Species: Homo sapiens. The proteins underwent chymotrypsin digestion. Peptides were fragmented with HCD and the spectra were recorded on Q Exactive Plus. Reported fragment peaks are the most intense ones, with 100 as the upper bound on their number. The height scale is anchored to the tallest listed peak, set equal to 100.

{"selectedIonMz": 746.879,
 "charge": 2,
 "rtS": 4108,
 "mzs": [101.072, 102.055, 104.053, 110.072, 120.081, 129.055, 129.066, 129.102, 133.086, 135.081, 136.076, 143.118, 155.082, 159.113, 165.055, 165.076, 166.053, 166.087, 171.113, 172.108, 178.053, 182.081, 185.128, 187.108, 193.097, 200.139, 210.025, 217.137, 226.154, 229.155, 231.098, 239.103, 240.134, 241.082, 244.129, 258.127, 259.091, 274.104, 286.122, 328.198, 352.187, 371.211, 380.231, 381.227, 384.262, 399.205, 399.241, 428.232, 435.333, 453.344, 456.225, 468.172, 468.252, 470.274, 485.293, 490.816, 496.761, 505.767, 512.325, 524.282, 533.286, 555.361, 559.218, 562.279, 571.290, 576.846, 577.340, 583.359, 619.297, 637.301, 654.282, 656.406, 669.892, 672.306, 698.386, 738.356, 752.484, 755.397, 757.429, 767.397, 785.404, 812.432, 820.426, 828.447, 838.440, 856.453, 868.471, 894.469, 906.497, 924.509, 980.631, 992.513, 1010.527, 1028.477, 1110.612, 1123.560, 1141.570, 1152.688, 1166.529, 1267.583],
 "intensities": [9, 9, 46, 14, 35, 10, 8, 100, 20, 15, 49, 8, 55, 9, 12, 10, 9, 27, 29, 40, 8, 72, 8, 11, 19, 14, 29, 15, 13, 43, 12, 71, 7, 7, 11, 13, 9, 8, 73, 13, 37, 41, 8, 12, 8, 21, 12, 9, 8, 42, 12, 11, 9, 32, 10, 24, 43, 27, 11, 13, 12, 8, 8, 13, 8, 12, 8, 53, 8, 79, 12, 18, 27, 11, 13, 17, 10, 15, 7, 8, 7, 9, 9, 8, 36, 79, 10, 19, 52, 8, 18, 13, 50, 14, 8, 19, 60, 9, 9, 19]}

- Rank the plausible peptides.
  AGAKAALDGTPGMIGY
Match confidence: confident, 99%

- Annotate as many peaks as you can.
  a2+ at 101.07; Imm-M at 104.05; b2+ at 129.07; Imm-Y at 136.08; int IG-CO at 143.12; int PG at 155.08; int IG at 171.11; a3+ at 172.11; y1+ at 182.08; int AL at 185.13; int AK at 200.14; y2+ at 239.10; int DGT at 274.10; int PGM at 286.12; b4+ at 328.20; y3+ at 352.19; b5-H2O+ at 381.23; int KAAL at 384.26; int PGMI at 399.21; b5+ at 399.24; int PGMIG at 456.23; b11-H2O++ at 468.25; b6+ at 470.27; b12-H2O++ at 496.76; b12++ at 505.77; a7+ at 555.36; b13-H2O++ at 562.28; b13++ at 571.29; b7+ at 583.36; y6+ at 637.30; b8+ at 698.39; y7+ at 738.36; b9+ at 755.40; b10-H2O+ at 838.44; b10+ at 856.45; b12-H2O+ at 992.51; b12+ at 1010.53; b13-H2O+ at 1123.56; b13+ at 1141.57

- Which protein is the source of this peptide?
  Dihydropteridine reductase (QDPR, P09417), residues 135 to 150.

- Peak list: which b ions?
  b2, b4, b5, b6, b7, b8, b9, b10, b12 and b13.